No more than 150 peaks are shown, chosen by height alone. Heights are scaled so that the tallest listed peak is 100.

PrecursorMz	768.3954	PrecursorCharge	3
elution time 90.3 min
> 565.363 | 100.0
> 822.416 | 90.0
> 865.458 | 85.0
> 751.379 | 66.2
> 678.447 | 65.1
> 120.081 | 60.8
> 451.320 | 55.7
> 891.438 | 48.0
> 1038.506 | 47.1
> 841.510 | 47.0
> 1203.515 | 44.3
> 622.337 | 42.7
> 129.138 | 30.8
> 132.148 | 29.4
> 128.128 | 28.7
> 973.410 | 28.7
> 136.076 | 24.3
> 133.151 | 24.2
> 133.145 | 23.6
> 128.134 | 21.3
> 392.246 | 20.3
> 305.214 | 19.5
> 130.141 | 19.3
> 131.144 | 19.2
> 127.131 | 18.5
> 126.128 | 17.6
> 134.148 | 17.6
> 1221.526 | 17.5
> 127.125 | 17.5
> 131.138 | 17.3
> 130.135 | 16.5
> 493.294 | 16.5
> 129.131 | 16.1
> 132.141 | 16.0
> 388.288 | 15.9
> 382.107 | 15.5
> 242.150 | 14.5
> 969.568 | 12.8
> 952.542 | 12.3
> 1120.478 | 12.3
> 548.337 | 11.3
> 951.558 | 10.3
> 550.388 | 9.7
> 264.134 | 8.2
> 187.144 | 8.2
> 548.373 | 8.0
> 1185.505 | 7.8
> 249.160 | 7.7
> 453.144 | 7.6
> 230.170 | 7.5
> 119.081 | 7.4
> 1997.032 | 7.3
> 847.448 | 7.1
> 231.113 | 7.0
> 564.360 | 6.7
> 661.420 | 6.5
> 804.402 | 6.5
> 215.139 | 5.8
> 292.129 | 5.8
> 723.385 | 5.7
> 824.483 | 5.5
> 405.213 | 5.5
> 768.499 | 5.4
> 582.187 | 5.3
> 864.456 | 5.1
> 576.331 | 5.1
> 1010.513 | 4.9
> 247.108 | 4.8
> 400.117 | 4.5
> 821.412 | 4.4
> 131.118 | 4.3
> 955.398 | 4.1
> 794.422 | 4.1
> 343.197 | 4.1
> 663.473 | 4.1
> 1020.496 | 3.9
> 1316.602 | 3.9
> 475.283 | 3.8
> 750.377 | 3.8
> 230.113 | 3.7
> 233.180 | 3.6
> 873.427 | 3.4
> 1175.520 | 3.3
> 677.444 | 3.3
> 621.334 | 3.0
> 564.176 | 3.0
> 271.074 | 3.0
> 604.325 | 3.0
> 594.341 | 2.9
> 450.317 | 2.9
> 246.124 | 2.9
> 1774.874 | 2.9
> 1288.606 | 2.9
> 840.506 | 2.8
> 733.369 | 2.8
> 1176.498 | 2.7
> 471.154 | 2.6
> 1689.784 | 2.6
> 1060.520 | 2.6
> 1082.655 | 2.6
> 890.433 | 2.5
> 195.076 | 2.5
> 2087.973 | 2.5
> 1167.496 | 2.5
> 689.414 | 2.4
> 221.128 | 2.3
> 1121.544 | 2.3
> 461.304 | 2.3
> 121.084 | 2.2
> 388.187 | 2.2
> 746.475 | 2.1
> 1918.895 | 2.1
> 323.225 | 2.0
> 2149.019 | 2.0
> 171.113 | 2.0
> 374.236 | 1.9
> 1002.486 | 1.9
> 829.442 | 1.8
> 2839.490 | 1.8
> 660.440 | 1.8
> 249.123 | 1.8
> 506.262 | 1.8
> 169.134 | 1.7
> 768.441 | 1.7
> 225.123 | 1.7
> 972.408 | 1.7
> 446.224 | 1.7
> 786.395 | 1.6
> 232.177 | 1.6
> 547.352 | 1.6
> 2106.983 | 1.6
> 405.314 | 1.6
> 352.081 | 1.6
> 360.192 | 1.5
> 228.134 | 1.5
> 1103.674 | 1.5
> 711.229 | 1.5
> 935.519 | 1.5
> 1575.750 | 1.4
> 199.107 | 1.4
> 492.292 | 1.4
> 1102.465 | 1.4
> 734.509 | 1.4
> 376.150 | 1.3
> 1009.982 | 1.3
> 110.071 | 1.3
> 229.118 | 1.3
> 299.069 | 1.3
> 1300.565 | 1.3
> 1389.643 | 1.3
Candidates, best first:
1. (tmtpro)-STEEAC(triox)FTLQYLNK(tmtpro) (confidence 90%)
Modified residues: a TMTpro tag on the N-terminus, trioxidation on C6 and a TMTpro tag on K14; Formula: C88[13C]14H161N19[15N]4O34S; Calculated mass: 2302.1648 Da; Error: -0.2 ppm; Bond coverage: 13 of 13; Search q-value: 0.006; Protein match: Microtubule-associated protein 1B (Map1b, P15205); Protein positions: 377-390; Taxon: Rattus norvegicus; Residues the ladder does not order: none
Ion assignments: 565.363 y(2); 822.416 b(5); 751.379 b(4); 678.447 y(3); 120.081 imm F; 451.320 y(1); 841.510 y(4); 1203.515 b(8)-H2O; 622.337 b(3); 129.138 reporter ion; 132.148 reporter ion; 128.128 reporter ion; 973.410 b(6); 136.076 imm Y; 133.151 reporter ion; 133.145 reporter ion; 128.134 reporter ion; 392.246 b(1); 305.214 tag ion; 130.141 reporter ion; 131.144 reporter ion; 127.131 reporter ion; 126.128 reporter ion; 134.148 reporter ion; 1221.526 b(8); 127.125 reporter ion; 131.138 reporter ion; 130.135 reporter ion; 493.294 b(2); 129.131 reporter ion; 132.141 reporter ion; 382.107 internal C(triox)FT-H2O; 242.150 internal LQ; 969.568 y(5); 952.542 y(5)-NH3; 1120.478 b(7); 548.337 y(2)-NH3; 264.134 internal QY-CO; 187.144 internal TL-CO; 231.113 internal FT-H2O; 661.420 y(3)-NH3; 804.402 b(5)-H2O; 215.139 internal TL; 292.129 internal QY; 723.385 a(4); 824.483 y(4)-NH3; 405.213 internal LQY; 400.117 internal C(triox)FT; 955.398 b(6)-H2O; 794.422 a(5); 343.197 internal TLQ; 1316.602 b(9)-H2O; 475.283 b(2)-H2O; 271.074 internal C(triox)F-CO; 604.325 b(3)-H2O; 594.341 a(3); 733.369 b(4)-H2O; 471.154 internal AC(triox)FT; 1082.655 y(6); 221.128 internal FT-CO; 121.084 imm F M+1; 660.440 y(3)-H2O; 249.123 internal FT; 506.262 internal TLQY; 547.352 y(2)-H2O; 352.081 internal EAC(triox); 228.134 internal LN; 1102.465 b(7)-H2O; 299.069 internal C(triox)F

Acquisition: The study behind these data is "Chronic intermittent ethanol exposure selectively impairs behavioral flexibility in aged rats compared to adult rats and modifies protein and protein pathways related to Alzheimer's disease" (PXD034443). Sampled organism(s): Rattus norvegicus. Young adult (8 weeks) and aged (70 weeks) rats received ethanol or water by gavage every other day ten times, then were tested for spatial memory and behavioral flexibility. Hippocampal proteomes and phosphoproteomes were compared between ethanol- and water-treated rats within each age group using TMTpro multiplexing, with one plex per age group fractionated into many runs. Recorded for this sample: material: hippocampus; time: young adult (8 weeks old at start); tmt mix: ethanol gavage and water gavage rats; fraction: 23. Cleavage enzyme: trypsin. The measurements were made on Q Exactive HF.